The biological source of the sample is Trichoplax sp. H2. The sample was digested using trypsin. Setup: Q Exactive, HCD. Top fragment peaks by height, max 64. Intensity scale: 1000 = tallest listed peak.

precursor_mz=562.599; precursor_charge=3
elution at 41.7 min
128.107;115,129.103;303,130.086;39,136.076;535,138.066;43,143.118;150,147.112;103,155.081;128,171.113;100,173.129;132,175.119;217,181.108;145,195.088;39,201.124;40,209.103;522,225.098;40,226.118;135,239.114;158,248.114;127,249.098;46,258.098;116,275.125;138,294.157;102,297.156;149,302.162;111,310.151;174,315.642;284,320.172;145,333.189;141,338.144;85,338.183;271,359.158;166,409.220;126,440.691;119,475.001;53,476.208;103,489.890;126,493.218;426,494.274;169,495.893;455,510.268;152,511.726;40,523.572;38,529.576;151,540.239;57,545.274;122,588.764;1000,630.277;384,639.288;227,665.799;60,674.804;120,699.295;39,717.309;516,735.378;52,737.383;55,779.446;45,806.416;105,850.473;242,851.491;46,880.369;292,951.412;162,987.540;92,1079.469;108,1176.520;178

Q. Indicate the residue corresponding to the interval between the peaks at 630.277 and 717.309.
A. The gap comes to 87.032. The residue that fits is serine (S), residue mass 87.032.

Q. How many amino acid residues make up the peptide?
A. Residue count: 16.

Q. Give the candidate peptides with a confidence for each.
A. VTHATPGAAYSHC[+57.0215]ASR - 0.99

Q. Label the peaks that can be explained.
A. 588.764 y11²⁺ | 136.076 immonium Y | 209.103 HA internal | 717.309 y6 | 495.893 y14³⁺ | 493.218 y4 | 630.277 y5 | 880.369 y7 | 315.642 y5²⁺ | 338.183 b3 | 639.288 y12²⁺ | 175.119 y1 | 1176.520 y11 | 310.151 THA internal | 359.158 y6²⁺ | 951.412 y8 | 239.114 TH internal | 510.268 b5 | 529.576 y15³⁺ | 297.156 PGAA internal | 181.108 HA-CO internal | 320.172 b3-H2O | 333.189 y3 | 226.118 PGA internal | 173.129 a2 | 155.081 PG internal | 409.220 b4 | 674.804 y13²⁺ | 440.691 y7²⁺ | 1079.469 y10 | 806.416 b9 | 476.208 y8²⁺ | 665.799 y13-H2O²⁺ | 540.239 y10²⁺ | 735.378 b8 | 225.098 SH internal | 511.726 y9²⁺ | 201.124 b2 | 699.295 y6-H2O